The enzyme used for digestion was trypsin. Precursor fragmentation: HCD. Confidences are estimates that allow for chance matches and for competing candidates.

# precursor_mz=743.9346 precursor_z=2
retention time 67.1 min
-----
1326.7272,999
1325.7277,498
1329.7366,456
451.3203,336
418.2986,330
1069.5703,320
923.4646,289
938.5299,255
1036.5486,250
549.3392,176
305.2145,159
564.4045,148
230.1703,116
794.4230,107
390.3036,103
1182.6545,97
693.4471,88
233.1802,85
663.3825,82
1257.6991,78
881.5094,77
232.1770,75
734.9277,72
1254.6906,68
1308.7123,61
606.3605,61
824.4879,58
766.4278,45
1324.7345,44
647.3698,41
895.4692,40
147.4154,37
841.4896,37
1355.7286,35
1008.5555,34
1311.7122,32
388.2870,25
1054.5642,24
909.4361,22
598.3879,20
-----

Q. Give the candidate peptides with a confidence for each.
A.
  (tmtpro)-LMGGMEIK(tmtpro)	99%

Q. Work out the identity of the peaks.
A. 451.3203 y1 | 564.4045 y2 | 693.4471 y3 | 824.4879 y4 | 881.5094 y5 | 938.5299 y6 | 1069.5703 y7 | 418.2986 b1 | 549.3392 b2 | 606.3605 b3 | 663.3825 b4 | 794.4230 b5 | 923.4646 b6 | 1036.5486 b7 | 390.3036 a1 | 766.4278 a5 | 895.4692 a6 | 1008.5555 a7 | 734.9277 precursor-18(2+) | 305.2145 tag ion

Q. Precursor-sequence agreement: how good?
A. A theoretical m/z of 743.9345 puts the error at +0.1 ppm.

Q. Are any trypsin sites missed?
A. Count: 0.

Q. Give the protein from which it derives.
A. Protein OSCP1 (Oscp1, Q8BHW2), residues 292 to 299.

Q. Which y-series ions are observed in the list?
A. y1, y2, y3, y4, y5, y6 and y7.